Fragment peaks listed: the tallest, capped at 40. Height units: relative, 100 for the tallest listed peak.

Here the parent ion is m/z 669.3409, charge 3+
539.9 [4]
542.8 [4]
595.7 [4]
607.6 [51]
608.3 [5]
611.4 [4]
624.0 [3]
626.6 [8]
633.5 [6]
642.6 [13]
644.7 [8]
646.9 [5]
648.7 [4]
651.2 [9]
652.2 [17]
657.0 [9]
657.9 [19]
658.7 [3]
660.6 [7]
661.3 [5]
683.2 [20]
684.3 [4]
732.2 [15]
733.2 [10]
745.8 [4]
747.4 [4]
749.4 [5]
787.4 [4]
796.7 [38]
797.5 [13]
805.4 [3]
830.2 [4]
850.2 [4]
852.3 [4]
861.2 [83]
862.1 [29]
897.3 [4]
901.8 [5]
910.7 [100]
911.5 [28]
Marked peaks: 626.6 -> y10²⁺, 683.2 -> y11²⁺ +L, 796.7 -> y13²⁺ +QV, 861.2 -> y14²⁺ +E, 910.7 -> y15²⁺ +V, 607.6 -> y15³⁺
Potential peptides:
* GEVEQVLELTLDM[Oxidation]TERK, 90%
Modified residues: oxidation on M13 | Formula: C84H144N22O32S | Precursor error: -1.4 ppm | Explained intensity: 52% | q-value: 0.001

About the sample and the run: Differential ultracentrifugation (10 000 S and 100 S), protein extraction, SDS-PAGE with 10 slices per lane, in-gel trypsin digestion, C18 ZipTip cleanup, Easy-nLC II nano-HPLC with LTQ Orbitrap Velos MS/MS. Sample conditions: run type: fraction series; organism: Methanosaeta and Candidatus Velamenicoccus archaeovorus (enrichment culture); material: cells; medium: methanogenic medium with limonene as carbon source; fraction: gel slice 01. Digested with trypsin. The mass spectrometer used was LTQ Orbitrap Velos, with CID as the fragmentation method. The fragment scans are low resolution (about ±0.5 m/z).